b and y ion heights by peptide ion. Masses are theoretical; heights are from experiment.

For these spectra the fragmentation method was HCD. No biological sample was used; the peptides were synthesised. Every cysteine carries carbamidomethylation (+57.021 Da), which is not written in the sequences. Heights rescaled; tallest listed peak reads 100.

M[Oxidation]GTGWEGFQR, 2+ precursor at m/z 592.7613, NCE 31
175.119 16 y1
205.064 71 b2
303.178 13 y2
306.112 17 b3
363.133 3 b4
450.246 9 y3
507.267 84 y4
549.213 5 b5
636.310 86 y5
678.255 3 b6
822.389 35 y6
879.411 100 y7
980.458 29 y8
1037.480 26 y9

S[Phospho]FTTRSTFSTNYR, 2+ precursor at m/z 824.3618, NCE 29
175.119 9 y1
338.182 2 y2
553.273 2 y4
566.281 7 y9(2+)
616.805 10 y10(2+)
640.305 4 y5
667.328 30 y11(2+)
673.271 2 b5
740.863 100 y12(2+)
787.373 4 y6
888.421 3 y7
975.453 11 y8
1310.541 2 b11

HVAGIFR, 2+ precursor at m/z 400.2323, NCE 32
175.119 16 y1
237.135 26 b2
308.172 2 b3
322.187 3 y2
365.193 4 b4
435.271 1 y3
478.277 2 b5
492.293 10 y4
563.330 100 y5
662.398 54 y6

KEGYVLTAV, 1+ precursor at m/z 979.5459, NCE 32
189.123 4 y2
258.145 22 b2
290.171 6 y3
315.166 9 b3
478.230 38 b4
577.298 86 b5
690.382 100 b6
791.430 59 b7
862.467 57 b8

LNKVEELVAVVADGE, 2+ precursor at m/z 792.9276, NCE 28
148.060 23 y1
205.082 56 y2
228.134 6 b2
320.109 54 y3
356.229 11 b3
391.146 73 y4
413.737 2 b7(2+)
455.298 16 b4
463.271 13 b8(2+)
490.214 100 y5
498.790 62 b9(2+)
548.324 58 b10(2+)
584.340 18 b5
589.283 21 y6
597.858 15 b11(2+)
633.377 3 b12(2+)
660.320 32 y7
690.890 4 b13(2+)
713.383 15 b6
759.388 8 y8
826.467 28 b7
872.472 3 y9
925.535 59 b8
996.572 61 b9
1095.641 85 b10
1194.709 29 b11
1265.746 9 b12
1357.721 1 y13
1380.773 4 b13